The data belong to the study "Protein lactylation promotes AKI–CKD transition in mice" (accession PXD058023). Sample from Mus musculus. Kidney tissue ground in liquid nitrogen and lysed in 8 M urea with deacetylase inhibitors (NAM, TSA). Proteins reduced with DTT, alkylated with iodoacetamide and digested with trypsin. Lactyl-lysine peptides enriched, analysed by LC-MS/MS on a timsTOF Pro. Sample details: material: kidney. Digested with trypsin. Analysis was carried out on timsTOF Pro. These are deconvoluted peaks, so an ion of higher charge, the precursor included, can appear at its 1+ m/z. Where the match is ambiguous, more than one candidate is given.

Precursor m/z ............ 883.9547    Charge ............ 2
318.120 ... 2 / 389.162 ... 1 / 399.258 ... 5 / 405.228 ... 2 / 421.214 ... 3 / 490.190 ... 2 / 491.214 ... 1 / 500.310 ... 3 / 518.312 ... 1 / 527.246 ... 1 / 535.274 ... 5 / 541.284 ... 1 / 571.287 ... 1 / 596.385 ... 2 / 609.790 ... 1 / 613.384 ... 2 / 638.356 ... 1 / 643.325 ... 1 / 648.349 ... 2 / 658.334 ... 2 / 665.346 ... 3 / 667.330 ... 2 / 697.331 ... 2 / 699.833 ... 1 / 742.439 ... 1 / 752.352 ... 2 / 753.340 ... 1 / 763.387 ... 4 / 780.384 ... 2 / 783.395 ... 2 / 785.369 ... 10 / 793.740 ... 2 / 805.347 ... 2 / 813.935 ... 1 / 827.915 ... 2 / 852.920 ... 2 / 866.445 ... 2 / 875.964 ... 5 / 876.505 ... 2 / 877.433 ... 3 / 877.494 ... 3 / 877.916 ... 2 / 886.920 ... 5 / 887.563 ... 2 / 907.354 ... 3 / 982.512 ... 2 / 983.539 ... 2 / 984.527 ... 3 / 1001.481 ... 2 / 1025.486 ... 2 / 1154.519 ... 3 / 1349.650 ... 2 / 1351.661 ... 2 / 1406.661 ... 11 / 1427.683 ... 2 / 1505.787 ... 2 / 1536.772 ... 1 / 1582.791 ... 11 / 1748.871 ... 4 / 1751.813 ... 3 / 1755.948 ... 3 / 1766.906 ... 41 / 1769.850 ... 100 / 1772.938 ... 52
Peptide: IAK(hib)TLEDFDLGTTEK
Confidence: toss-up, 40%
Alternative assignments: something else (toss-up, 60%)
Fragment assignments:
mz,ion
1766.906,p
1582.791,y(13)
535.274,y(5)
399.258,b(3)
763.387,y(7)
500.310,b(4)
1154.519,y(10)
1025.486,y(9)
783.395,y(13)-NH3 2+
648.349,y(6)
613.384,b(5)
742.439,b(6)